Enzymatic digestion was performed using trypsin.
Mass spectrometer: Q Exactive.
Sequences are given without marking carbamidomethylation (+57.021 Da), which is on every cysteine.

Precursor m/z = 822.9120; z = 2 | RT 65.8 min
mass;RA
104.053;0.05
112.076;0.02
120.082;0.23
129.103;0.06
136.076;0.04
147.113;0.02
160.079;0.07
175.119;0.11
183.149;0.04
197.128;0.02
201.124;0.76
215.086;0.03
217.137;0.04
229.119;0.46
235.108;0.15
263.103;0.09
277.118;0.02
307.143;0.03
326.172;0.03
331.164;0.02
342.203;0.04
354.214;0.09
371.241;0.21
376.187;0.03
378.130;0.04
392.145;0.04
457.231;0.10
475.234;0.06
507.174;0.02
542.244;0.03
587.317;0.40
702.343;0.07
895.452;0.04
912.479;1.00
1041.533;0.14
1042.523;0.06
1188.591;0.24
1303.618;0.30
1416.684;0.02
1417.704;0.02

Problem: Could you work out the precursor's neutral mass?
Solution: 1643.809 Da, calculated as (m/z − 1.00728) × 2.

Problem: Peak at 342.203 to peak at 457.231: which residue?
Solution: The spacing of 115.028 matches aspartate (D), whose residue mass is 115.027.

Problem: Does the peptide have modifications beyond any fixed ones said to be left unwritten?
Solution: No modification to report.

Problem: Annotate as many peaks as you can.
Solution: 175.119 = y1 | 371.241 = y3 | 587.317 = y5 | 702.343 = y6 | 912.479 = y8 | 1041.533 = y9 | 1188.591 = y10 | 1303.618 = y11 | 229.119 = b2 | 342.203 = b3 | 457.231 = b4 | 354.214 = y3-NH3 | 895.452 = y8-NH3 | 201.124 = a2 | 197.128 = internal-PV | 235.108 = internal-DF-CO | 263.103 = internal-DF | 277.118 = internal-FE | 326.172 = internal-PID | 376.187 = internal-IDF | 392.145 = internal-DFE | 542.244 = internal-PIDSE | 120.082 = F immonium

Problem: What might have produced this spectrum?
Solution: DIIDFEPIDSEPVR
ID confidence: 99%

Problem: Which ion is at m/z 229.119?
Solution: That's b2 at m/z 229.119, in other words the first 2 residues (DI), charge 1+.